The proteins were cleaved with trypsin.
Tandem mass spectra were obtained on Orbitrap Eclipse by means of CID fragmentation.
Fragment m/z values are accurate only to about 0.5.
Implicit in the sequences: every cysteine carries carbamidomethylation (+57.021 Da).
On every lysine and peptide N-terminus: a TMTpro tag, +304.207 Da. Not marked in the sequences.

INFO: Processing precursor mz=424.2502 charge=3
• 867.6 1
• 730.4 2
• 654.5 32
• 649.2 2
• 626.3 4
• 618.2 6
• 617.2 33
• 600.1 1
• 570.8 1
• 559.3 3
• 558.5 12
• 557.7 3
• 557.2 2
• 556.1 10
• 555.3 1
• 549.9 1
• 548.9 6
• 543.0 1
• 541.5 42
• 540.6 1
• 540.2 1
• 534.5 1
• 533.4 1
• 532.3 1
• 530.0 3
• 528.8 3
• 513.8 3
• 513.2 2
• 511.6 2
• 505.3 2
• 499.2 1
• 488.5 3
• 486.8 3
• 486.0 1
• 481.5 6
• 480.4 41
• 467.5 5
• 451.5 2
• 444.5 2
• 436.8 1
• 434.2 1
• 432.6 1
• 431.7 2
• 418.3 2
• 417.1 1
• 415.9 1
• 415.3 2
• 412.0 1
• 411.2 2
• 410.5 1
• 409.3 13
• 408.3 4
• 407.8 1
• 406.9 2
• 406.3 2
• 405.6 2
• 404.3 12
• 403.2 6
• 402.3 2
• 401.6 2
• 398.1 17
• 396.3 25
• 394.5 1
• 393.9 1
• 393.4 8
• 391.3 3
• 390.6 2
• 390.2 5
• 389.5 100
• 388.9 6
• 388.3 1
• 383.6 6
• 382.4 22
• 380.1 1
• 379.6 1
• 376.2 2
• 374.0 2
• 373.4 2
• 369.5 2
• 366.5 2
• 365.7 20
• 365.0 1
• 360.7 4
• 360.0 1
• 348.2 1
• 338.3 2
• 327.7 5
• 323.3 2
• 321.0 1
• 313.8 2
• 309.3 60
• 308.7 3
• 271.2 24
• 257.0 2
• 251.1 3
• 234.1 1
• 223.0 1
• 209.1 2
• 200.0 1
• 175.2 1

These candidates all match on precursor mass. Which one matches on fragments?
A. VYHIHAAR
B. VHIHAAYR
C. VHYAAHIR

Best fit: B

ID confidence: 99%
Fragment annotation: y2 at 338.3 | y3 at 409.3 | y4 at 480.4 | y5 at 617.2 | y5^2 at 309.3 | y6 at 730.4 | y6^2 at 365.7 | b1 at 404.3 | b2 at 541.5 | b2^2 at 271.2 | b3 at 654.5 | b4^2 at 396.3 | b6^2 at 467.5 | b7^2 at 548.9 | y3 13C at 410.5 | y4 13C at 481.5 | y5 13C at 618.2